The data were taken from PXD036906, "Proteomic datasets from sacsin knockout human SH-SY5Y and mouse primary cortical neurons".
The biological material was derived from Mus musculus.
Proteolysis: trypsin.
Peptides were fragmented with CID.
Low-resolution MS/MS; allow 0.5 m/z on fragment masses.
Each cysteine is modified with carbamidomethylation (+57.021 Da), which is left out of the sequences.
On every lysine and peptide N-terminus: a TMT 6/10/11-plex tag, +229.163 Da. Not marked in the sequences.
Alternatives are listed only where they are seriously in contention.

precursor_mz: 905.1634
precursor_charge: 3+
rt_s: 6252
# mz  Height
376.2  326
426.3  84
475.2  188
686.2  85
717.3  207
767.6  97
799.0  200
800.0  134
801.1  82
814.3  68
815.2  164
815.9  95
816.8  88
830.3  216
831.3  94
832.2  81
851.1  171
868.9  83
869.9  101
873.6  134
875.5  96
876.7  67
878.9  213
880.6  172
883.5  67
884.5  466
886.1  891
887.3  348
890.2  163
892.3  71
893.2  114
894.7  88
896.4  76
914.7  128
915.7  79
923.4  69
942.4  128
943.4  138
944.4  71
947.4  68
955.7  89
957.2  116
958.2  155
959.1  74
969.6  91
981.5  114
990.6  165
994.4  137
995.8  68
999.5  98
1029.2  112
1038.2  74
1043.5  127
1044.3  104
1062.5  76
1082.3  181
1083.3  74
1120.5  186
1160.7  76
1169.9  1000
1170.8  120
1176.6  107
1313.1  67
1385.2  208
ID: DQN[Deamidated]VLSPVNCWNLLLNQVK
Est. probability: 50%
Competing matches: DQNVLSPVN[Deamidated]CWNLLLNQVK (prob. 25%); DQNVLSPVNCWN[Deamidated]LLLNQVK (prob. 5%)
The fragments leave the site open.
Fragment ions (first sequence):
376.2 y1
475.2 y2
717.3 y4
815.9 y11²⁺
830.3 y5
831.3 y5 iso1
886.1 b13²⁺
887.3 b6
942.4 b14²⁺
943.4 y6
944.4 y6 iso1
1160.7 b18-H2O²⁺
1169.9 b18²⁺